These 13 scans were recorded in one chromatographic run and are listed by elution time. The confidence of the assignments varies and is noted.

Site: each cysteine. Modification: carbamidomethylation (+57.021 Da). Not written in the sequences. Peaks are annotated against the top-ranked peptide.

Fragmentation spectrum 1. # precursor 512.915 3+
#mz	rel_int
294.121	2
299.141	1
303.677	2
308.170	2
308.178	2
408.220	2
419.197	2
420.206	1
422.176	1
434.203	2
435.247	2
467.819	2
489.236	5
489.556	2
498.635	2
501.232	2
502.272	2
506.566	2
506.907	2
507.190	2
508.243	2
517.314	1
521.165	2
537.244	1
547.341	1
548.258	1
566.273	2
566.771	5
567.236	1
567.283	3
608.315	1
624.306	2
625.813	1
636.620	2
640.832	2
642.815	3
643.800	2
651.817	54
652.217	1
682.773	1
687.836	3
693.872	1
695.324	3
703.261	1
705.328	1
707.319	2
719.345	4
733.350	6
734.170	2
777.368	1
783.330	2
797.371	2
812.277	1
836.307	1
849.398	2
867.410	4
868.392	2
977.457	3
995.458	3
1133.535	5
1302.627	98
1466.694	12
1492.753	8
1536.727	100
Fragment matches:
- 435.247: y3
- 566.273: y4
- 695.324: y5
- 867.410: y7
- 434.203: y7 2+
- 995.458: y8
- 566.771: y9 2+
- 1302.627: y11
- 651.817: y11 2+
- 733.350: y12 2+
- 849.398: y7-H2O
- 977.457: y8-H2O
- 489.236: y8-H2O 2+
- 642.815: y11-H2O 2+
- 506.907: prec-H2O 3+
- 1536.727: prec
- 308.170: int(GIH)
Best hit: AYGIHQATEMCKK
Confidence: 99%

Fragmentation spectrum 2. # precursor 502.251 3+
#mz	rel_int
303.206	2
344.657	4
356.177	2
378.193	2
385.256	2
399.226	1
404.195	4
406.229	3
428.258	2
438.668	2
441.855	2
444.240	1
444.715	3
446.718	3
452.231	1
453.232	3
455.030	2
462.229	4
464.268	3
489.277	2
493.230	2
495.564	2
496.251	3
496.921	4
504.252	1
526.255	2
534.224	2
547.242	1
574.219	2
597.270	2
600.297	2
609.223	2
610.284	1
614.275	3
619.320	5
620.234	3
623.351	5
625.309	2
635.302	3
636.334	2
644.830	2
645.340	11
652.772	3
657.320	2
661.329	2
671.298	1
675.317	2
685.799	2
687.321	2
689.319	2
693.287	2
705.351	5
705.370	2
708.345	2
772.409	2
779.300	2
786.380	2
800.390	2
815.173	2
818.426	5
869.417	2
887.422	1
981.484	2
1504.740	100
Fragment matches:
- 489.277: y4
- 705.351: y6
- 818.426: y7
- 981.484: y8
- 644.830: y11 2+
- 687.321: b6
- 800.390: b7
- 887.422: b8
- 636.334: y11-NH3 2+
- 869.417: b8-H2O
- 496.251: prec-H2O 3+
- 1504.740: prec
Best hit: TDGHLYLSEADKR
Confidence: 90%

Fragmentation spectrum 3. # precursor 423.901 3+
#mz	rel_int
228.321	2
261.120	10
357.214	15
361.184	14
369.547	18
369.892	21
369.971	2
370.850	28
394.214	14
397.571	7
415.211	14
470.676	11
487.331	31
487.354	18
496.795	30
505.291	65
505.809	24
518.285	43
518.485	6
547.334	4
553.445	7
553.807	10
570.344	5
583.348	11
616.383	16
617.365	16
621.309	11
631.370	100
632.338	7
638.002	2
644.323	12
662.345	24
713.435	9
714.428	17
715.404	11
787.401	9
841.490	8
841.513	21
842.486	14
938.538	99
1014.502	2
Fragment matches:
- 487.331: y4
- 616.383: y5
- 713.435: y6
- 357.214: y6 2+
- 841.490: y8
- 938.538: y9
- 505.291: y10 2+
- 369.547: y11 3+
- 261.120: b2
Best hit: YPAPGAPELAKR
Confidence: 99%

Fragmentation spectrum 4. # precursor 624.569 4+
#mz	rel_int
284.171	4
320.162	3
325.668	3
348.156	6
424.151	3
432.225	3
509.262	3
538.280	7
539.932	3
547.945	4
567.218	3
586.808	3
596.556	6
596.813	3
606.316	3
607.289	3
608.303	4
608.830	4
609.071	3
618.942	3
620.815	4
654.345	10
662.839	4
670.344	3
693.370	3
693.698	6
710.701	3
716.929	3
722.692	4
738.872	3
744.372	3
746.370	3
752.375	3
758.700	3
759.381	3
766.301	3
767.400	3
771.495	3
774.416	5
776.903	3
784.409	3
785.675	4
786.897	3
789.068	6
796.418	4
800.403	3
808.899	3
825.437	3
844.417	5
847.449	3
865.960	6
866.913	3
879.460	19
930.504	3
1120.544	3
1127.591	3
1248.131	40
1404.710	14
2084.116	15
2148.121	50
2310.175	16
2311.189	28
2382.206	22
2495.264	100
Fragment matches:
- 284.171: y2
- 654.345: y5
- 879.460: y7
- 1404.710: y12
- 865.960: y15 2+
- 2148.121: y19
- 2311.189: y20
- 2382.206: y21
- 348.156: b3
- 744.372: b14 2+
- 808.899: b15 2+
- 1120.544: y9-NH3
- 2084.116: y19-CH4SO
- 844.417: b8-H2O
- 800.403: b15-NH3 2+
- 320.162: a3
- 1248.131: prec 2+
- 2495.264: prec
Best hit: [Acetyl]-AAYAAM[Oxidation]KPTKPGLEEPQEQIHK
Confidence: 90%

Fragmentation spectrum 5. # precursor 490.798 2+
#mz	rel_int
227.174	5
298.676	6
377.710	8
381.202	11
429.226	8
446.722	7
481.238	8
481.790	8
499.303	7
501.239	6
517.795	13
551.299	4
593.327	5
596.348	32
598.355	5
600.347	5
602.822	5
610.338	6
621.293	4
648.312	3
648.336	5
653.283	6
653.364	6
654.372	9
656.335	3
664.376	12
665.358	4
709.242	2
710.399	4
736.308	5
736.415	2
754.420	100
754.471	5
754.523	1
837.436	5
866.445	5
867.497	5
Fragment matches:
- 499.303: y4
- 596.348: y5
- 298.676: y5 2+
- 653.364: y6
- 754.420: y7
- 377.710: y7 2+
- 867.497: y8
- 227.174: b2
- 736.415: y7-H2O
- 593.327: b6-NH3
- 481.790: prec-H2O 2+
Best hit: LITGPQVPR
Confidence: 99%

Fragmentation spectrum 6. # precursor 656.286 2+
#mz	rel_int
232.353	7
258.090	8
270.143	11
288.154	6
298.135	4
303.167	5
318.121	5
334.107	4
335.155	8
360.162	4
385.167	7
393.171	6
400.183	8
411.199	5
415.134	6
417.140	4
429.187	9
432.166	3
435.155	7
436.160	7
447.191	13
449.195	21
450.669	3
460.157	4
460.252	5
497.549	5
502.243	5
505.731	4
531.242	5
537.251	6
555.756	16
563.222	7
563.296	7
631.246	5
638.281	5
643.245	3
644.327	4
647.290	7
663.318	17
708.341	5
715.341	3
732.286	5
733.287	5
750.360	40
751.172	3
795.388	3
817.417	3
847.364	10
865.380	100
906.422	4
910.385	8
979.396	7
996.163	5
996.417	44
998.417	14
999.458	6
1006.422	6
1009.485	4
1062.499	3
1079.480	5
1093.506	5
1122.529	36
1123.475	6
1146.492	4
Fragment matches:
- 335.155: y2
- 449.195: y3
- 663.318: y5
- 750.360: y6
- 865.380: y7
- 996.417: y8
- 447.191: b4
- 318.121: y2-NH3
- 432.166: y3-NH3
- 847.364: y7-H2O
- 979.396: y8-NH3
- 298.135: b3-H2O
- 429.187: b4-H2O
- 631.246: b6-H2O
- 732.286: b7-H2O
- 288.154: a3
- 647.290: prec-H2O 2+
- 334.107: int(MDS)
- 360.162: int(IMD)
- 435.155: int(MDST)
Best hit: DSIMDSTINCR
Confidence: 99%

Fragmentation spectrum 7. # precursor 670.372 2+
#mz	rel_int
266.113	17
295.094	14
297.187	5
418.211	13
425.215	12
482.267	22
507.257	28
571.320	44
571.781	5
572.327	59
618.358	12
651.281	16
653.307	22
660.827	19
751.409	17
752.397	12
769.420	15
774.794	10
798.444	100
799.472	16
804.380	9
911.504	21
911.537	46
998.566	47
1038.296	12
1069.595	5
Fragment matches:
- 571.320: y5
- 798.444: y7
- 911.537: y8
- 998.566: y9
- 1069.595: y10
- 769.420: b8
- 751.409: b8-H2O
- 752.397: b8-NH3
Best hit: VGNASIQVPLGER
Confidence: 90%

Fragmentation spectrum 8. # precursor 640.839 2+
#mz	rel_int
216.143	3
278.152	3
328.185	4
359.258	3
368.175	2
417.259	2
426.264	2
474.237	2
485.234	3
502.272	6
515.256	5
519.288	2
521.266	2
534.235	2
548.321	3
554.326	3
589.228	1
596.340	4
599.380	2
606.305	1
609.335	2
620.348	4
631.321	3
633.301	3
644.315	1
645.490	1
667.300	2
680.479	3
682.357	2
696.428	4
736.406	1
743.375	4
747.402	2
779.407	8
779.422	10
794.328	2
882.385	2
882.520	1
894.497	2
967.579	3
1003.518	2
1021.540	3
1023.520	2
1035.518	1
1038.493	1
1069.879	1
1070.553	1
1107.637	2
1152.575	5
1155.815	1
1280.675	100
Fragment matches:
- 519.288: y4
- 682.357: y5
- 779.407: y6
- 1021.540: y8
- 1152.575: y9
- 502.272: b4
- 1035.518: b8
- 1003.518: y8-H2O
- 485.234: b4-NH3
- 1280.675: prec
Best hit: KMEIPYCIVK
Confidence: 90%

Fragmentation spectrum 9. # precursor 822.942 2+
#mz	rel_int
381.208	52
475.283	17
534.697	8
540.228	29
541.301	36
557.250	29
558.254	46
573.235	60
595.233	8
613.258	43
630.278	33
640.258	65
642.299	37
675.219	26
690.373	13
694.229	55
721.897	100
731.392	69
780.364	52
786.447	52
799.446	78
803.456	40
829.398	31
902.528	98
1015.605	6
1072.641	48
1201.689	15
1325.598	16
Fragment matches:
- 475.283: y4
- 690.373: y6
- 803.456: y7
- 902.528: y8
- 1015.605: y9
- 1072.641: y10
- 1201.689: y11
- 630.278: b6
- 786.447: y7-NH3
- 613.258: b6-NH3
Best hit: VSQEEGIVLNTIQSK
Confidence: 99%

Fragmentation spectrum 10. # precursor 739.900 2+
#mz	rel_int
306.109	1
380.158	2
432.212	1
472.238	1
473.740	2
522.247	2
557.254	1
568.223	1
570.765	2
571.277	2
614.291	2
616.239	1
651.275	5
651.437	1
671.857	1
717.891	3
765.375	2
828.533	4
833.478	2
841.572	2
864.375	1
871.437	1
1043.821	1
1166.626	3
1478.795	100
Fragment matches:
- 828.533: y7
- 651.275: b5
- 864.375: b7
- 1478.795: prec
Best hit: TRYDDVNLITIR
Confidence: 60%

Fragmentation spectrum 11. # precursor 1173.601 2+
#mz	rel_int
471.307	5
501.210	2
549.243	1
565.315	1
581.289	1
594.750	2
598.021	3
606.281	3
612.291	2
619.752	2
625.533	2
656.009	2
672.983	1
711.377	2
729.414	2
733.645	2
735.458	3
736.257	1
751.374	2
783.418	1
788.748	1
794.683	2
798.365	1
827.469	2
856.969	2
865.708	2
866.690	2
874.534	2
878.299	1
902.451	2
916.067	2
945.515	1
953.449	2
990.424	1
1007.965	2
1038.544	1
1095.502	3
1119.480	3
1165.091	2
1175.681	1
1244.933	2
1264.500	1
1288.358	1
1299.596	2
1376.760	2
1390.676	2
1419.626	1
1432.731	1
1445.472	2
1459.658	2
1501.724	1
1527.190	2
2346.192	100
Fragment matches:
- 471.307: y4
- 827.469: y7
- 1432.731: y13
- 711.377: y6-NH3
- 581.289: b6-H2O
- 953.449: b10-H2O
- 1501.724: b15-H2O
- 1165.091: prec-NH3 2+
- 2346.192: prec
Best hit: ALELDGSEVGGYNLTVQEAKPR
Confidence: 60%

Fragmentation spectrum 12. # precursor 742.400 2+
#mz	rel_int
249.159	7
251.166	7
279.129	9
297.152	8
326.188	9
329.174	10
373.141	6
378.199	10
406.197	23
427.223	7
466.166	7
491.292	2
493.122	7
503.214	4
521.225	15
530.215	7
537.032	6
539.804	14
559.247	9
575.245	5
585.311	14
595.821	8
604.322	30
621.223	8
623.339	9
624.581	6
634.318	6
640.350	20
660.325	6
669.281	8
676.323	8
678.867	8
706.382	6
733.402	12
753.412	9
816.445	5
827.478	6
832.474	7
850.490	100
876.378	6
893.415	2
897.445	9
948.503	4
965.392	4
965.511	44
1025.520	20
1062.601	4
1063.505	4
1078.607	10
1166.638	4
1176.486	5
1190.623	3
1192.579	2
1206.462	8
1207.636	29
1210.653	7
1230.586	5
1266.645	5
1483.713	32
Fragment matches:
- 640.350: y5
- 850.490: y7
- 965.511: y8
- 1078.607: y9
- 539.804: y9 2+
- 1207.636: y10
- 604.322: y10 2+
- 406.197: b3
- 634.318: b5
- 832.474: y7-H2O
- 948.503: y8-NH3
- 1190.623: y10-NH3
- 595.821: y10-NH3 2+
- 249.159: a2
- 378.199: a3
- 733.402: prec-H2O 2+
- 521.225: int(YEID)
Best hit: IYEIDPLLTNHR
Confidence: 90%

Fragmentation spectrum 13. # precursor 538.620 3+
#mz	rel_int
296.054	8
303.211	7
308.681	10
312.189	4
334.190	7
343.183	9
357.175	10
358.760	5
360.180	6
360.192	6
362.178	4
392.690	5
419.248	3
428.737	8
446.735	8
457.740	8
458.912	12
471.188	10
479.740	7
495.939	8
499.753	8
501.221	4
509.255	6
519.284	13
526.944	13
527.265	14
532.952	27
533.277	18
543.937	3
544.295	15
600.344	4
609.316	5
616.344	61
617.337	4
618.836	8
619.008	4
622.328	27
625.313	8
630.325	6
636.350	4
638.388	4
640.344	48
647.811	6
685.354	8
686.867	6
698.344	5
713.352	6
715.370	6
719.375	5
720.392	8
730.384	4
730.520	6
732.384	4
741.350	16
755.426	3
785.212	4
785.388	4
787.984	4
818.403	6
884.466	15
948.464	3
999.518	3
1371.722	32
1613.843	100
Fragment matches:
- 303.211: y2
- 519.284: y4
- 616.344: y5
- 730.384: y6
- 544.295: y9 2+
- 1371.722: y11
- 527.265: b4
- 640.344: b5
- 884.466: b7
- 499.753: b8 2+
- 713.352: y6-NH3
- 609.316: y10-NH3 2+
- 362.178: b3-H2O
- 509.255: b4-H2O
- 622.328: b5-H2O
- 719.375: b6-H2O
- 360.192: b6-H2O 2+
- 647.811: b11-NH3 2+
- 532.952: prec-NH3 3+
- 1613.843: prec
Best hit: EIHFLPFNPTDKR
Confidence: 99%

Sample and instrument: The sample is from Nicotiana benthamiana. Agroinfiltrated leaves; biotin 200 µM for 6 h; RIPA lysis, desalting, streptavidin bead enrichment, on-bead trypsin digestion; nanoElute 2 with timsTOF Pro 2, DDA. Anti-Flag immunoprecipitation runs on Q Exactive Plus. Sample details: material: leaf; treatment: TurboID-EYFP-p14 (bait); extract: streptavidin enrichment of biotinylated proteins; dose: 200 µM biotin; time: 40 h post-infiltration plus 6 h biotin; method: timsTOF Pro 2, DDA. The protease used was trypsin.